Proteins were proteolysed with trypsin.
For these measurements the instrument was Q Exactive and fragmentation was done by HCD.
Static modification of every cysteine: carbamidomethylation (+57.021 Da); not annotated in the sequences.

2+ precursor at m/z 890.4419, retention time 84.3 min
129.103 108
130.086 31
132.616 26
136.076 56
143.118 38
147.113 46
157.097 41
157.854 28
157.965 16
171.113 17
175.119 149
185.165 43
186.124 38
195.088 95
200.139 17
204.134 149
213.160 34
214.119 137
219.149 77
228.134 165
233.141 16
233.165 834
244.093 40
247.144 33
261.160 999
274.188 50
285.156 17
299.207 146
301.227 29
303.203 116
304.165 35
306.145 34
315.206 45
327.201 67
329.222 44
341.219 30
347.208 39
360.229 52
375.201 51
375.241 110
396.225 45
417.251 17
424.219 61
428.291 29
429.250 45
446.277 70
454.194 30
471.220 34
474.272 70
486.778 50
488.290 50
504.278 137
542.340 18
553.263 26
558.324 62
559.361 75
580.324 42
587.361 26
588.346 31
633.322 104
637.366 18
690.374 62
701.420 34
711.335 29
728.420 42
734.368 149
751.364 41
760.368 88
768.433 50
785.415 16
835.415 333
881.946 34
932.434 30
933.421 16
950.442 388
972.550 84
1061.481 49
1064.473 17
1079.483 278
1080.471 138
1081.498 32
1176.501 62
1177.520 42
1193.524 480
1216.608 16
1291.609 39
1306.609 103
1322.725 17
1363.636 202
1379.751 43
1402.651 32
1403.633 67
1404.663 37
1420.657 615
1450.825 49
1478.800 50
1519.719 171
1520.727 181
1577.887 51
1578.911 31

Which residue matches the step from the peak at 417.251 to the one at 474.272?
Spacing 57.021 -> glycine (G), residue mass 57.021.

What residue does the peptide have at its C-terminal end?
Arginine [R].

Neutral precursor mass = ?
1778.869 Da; that is (m/z − 1.00728) times 2.

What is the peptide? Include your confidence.
LFVGGLNEDTTEETVR (near certain, 99%)

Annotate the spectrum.
129.103 internal VG-CO
143.118 internal GL-CO
157.097 internal VG
171.113 internal GL
175.119 y1
200.139 internal LN-CO
214.119 internal VGG
219.149 internal FV-CO
228.134 internal LN
233.165 a2
244.093 internal NE
247.144 internal FV
261.160 b2
274.188 y2
285.156 internal GLN
304.165 internal FVG
327.201 internal VGGL
360.229 b3
417.251 b4
446.277 a5
474.272 b5
504.278 y4
559.361 a6
587.361 b6
633.322 y5
734.368 y6
751.364 y14-H2O²⁺
760.368 y14²⁺
835.415 y7
932.434 y8-H2O
933.421 y8-NH3
950.442 y8
1061.481 y9-H2O
1079.483 y9
1176.501 y10-NH3
1193.524 y10
1306.609 y11
1363.636 y12
1402.651 y13-H2O
1403.633 y13-NH3
1420.657 y13
1519.719 y14
1520.727 y14 M+1